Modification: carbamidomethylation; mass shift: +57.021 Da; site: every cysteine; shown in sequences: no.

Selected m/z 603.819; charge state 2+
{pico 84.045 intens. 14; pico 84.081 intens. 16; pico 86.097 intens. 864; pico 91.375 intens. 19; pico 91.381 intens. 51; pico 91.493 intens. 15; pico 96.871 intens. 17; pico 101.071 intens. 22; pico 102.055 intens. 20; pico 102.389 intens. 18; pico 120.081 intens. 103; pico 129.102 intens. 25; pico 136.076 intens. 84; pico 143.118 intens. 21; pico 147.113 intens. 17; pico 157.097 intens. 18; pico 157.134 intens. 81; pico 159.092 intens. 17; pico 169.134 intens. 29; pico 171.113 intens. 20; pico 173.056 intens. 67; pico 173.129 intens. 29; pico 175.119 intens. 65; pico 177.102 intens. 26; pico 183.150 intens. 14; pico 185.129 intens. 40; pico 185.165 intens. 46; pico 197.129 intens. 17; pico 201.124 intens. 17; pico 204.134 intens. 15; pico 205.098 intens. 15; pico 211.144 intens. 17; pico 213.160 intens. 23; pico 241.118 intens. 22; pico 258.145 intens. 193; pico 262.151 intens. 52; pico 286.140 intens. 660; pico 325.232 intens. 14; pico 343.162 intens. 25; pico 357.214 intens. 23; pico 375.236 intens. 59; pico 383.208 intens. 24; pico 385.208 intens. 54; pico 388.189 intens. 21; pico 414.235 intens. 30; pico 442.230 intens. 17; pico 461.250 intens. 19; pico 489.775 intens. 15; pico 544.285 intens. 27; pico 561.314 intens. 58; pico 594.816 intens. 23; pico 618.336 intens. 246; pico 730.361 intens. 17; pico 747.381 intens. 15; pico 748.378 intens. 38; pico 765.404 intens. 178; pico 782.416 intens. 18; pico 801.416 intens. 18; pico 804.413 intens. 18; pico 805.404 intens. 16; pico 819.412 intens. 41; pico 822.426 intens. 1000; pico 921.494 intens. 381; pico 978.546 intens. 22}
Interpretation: DGLVGFGWLSR, very high
Formula: C56H83N15O15; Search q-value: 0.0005; Precursor neutral mass: 1205.623 Da; Order not fixed by the main ion series: D1-G2
Peak identities:
{pico 84.045 intens. 14 = none; pico 84.081 intens. 16 = none; pico 86.097 intens. 864 = L/I immonium; pico 91.375 intens. 19 = none; pico 91.381 intens. 51 = none; pico 91.493 intens. 15 = none; pico 96.871 intens. 17 = none; pico 101.071 intens. 22 = none; pico 102.055 intens. 20 = none; pico 102.389 intens. 18 = none; pico 120.081 intens. 103 = F immonium; pico 129.102 intens. 25 = internal-VG-CO; pico 136.076 intens. 84 = none; pico 143.118 intens. 21 = internal-GL-CO; pico 147.113 intens. 17 = none; pico 157.097 intens. 18 = internal-VG; pico 157.134 intens. 81 = none; pico 159.092 intens. 17 = W immonium; pico 169.134 intens. 29 = none; pico 171.113 intens. 20 = internal-GL; pico 173.056 intens. 67 = b2; pico 173.129 intens. 29 = internal-LS-CO; pico 175.119 intens. 65 = y1; pico 177.102 intens. 26 = internal-GF-CO; pico 183.150 intens. 14 = none; pico 185.129 intens. 40 = none; pico 185.165 intens. 46 = internal-LV-CO; pico 197.129 intens. 17 = none; pico 201.124 intens. 17 = internal-LS; pico 204.134 intens. 15 = none; pico 205.098 intens. 15 = internal-GF; pico 211.144 intens. 17 = none; pico 213.160 intens. 23 = internal-LV; pico 241.118 intens. 22 = none; pico 258.145 intens. 193 = a3; pico 262.151 intens. 52 = y2; pico 286.140 intens. 660 = b3; pico 325.232 intens. 14 = none; pico 343.162 intens. 25 = none; pico 357.214 intens. 23 = a4; pico 375.236 intens. 59 = y3; pico 383.208 intens. 24 = y6++; pico 385.208 intens. 54 = b4; pico 388.189 intens. 21 = none; pico 414.235 intens. 30 = a5; pico 442.230 intens. 17 = b5; pico 461.250 intens. 19 = y8++; pico 489.775 intens. 15 = none; pico 544.285 intens. 27 = y4-NH3; pico 561.314 intens. 58 = y4; pico 594.816 intens. 23 = precursor-H2O++; pico 618.336 intens. 246 = y5; pico 730.361 intens. 17 = none; pico 747.381 intens. 15 = none; pico 748.378 intens. 38 = y6-NH3; pico 765.404 intens. 178 = y6; pico 782.416 intens. 18 = none; pico 801.416 intens. 18 = none; pico 804.413 intens. 18 = y7-H2O; pico 805.404 intens. 16 = y7-NH3; pico 819.412 intens. 41 = none; pico 822.426 intens. 1000 = y7; pico 921.494 intens. 381 = y8; pico 978.546 intens. 22 = none}

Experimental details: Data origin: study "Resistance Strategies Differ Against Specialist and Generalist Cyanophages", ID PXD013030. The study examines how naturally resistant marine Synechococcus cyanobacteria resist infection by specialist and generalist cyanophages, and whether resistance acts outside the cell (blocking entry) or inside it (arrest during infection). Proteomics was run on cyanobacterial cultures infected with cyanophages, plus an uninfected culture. Experimental condition: organism: Synechococcus; treatment: cyanophage infection. The digestion used trypsin. MS2 spectra: HCD, acquired on Q Exactive.